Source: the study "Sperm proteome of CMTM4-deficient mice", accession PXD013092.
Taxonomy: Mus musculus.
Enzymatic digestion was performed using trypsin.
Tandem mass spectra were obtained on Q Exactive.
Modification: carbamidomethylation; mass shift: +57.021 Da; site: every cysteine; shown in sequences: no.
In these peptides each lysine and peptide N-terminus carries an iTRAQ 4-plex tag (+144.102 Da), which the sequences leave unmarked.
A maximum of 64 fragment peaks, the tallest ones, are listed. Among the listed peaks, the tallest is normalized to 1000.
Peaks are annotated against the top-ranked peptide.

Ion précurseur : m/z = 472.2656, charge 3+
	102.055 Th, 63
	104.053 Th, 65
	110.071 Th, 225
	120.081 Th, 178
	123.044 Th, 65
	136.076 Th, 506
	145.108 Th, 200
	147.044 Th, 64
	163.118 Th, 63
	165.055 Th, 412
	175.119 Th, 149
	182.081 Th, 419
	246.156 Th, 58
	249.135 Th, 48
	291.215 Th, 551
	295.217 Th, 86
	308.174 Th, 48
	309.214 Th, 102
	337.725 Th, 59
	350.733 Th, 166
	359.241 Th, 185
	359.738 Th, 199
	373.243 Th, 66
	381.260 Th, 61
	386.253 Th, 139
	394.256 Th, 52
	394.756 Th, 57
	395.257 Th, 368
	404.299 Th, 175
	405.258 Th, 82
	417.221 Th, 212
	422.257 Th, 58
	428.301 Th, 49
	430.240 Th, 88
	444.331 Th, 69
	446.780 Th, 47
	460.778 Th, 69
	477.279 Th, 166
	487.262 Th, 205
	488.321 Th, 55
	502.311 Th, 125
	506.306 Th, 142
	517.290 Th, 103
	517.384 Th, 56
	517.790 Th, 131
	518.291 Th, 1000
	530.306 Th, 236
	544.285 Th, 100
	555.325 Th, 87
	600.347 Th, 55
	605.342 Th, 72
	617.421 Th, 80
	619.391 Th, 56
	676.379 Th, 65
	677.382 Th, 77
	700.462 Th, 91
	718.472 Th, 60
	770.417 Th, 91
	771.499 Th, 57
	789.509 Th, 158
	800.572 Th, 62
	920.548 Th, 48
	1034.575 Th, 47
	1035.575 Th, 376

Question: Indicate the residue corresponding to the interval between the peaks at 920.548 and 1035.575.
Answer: Subtraction gives 115.027, which matches the residue mass of aspartate (D) (115.027).

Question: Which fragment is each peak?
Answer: y1 +Y (182.081); b3 +KTV (617.421); b3++ (309.214); b4 +T (718.472); b4++ (359.738); b5 +A (789.509); b5++ (395.257); b6 +M (920.548); b6++ (460.778); b7 +D (1035.575); b7++ (518.291); b4-H2O (700.462); b4-H2O++ (350.733); b5-H2O (771.499); b5-H2O++ (386.253); imm M (104.053); imm Y (136.076); whole tag (145.108)

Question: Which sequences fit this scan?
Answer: KTVTAMDVVY [0.98]